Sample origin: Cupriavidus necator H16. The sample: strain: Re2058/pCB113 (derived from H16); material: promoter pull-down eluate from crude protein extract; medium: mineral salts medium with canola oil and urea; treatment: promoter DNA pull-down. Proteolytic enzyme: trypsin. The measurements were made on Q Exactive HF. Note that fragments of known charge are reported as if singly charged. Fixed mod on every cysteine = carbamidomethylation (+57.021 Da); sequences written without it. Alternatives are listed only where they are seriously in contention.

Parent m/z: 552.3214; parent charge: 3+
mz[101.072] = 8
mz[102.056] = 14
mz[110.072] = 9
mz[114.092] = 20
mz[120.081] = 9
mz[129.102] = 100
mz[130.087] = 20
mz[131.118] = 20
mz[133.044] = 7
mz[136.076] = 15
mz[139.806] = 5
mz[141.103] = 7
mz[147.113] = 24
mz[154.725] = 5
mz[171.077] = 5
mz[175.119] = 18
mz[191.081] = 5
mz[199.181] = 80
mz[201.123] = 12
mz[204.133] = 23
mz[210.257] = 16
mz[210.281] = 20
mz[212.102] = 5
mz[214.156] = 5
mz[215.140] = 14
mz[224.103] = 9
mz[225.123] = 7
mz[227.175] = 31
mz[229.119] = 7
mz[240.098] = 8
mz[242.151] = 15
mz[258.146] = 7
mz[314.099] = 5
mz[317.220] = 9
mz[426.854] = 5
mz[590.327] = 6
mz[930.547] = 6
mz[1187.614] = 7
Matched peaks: y(1)-H2O = 129.10, a(2) = 199.18, b(2) = 227.18, y(1) = 147.11, y(2) = 204.13, y(1)-NH3 = 130.09, immonium E = 102.06, y(3) = 317.22, immonium Q = 101.07, y(10) = 1187.61, y(8) = 930.55
ID: IILQQEISREQIGK, strong, 90%
Calculated monoisotopic mass: 1653.9414 Da | Precursor error: +0.6 ppm | Intensity explained: 55% | Taxon: Cupriavidus necator | Precursor neutral mass: 1653.942 Da